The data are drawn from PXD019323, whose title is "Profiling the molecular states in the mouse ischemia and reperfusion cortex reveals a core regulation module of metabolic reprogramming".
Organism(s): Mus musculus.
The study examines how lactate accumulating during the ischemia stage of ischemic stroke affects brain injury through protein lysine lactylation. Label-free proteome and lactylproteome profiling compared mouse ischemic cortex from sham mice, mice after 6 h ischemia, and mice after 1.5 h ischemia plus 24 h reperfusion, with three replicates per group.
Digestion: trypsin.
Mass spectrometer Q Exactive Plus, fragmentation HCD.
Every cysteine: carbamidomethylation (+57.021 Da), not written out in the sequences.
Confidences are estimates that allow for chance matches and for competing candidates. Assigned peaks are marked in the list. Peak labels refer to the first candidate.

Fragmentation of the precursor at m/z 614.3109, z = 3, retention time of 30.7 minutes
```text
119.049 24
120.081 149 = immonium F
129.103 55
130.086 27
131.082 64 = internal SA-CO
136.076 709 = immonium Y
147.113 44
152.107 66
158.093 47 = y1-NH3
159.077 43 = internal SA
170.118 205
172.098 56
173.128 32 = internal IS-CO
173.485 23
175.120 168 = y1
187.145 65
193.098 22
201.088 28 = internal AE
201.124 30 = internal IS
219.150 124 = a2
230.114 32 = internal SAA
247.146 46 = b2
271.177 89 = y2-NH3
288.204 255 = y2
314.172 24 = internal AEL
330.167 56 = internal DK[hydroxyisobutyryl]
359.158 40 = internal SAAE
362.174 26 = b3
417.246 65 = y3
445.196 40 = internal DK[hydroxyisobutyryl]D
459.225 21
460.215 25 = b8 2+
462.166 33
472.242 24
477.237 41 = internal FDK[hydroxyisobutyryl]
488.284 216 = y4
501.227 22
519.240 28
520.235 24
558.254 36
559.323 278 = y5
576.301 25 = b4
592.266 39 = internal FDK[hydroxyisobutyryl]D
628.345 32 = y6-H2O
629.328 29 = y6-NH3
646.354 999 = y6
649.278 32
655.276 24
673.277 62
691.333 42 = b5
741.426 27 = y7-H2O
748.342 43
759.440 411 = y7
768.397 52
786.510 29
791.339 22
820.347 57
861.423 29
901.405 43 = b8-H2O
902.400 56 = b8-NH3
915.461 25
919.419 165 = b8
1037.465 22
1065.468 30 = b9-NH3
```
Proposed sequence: VFDK[hydroxyisobutyryl]DGNGYISAAELR
Probability: 90%
Lower-ranked matches: none found
Modified residues: hydroxyisobutyrylation on K4; Elemental formula: C81H125N21O28; Precursor error: +5.7 ppm; Explained intensity: 79%; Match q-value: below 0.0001; Order not fixed by the main ion series: V1-F2, G6-G8